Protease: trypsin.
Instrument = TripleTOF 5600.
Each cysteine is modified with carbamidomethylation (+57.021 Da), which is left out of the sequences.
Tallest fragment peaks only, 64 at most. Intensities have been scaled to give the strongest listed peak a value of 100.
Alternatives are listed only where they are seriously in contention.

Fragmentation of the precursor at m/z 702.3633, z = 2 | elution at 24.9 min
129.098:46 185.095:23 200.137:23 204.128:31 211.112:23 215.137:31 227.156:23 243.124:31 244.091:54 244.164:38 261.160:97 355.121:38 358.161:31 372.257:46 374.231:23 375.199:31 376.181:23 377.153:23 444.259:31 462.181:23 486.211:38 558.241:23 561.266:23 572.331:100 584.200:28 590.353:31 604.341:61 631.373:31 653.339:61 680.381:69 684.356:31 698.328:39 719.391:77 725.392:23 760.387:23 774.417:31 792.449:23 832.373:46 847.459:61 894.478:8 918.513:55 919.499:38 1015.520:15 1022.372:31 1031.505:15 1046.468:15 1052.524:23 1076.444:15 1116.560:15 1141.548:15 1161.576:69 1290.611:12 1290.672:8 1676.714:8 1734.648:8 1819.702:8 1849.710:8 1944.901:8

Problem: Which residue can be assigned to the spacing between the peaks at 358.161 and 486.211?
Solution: They sit 128.050 apart, and that matches glutamine (Q) (residue mass 128.059).

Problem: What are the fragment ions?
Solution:
y6 572.331
y3 261.160
y7 719.391
y11 1161.576
y8 847.459
y9 918.513
b7 832.373
b4 486.211
a2 215.137
b3 358.161
y4 374.231
y12 1290.611

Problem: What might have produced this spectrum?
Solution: IEDQAQFPTLGGK
Certainty: 99%
Alternatives: -

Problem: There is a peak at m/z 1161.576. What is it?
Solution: The peak at m/z 1161.576 is assigned to y11, which represents the last 11 residues (DQAQFPTLGGK), charge 1+.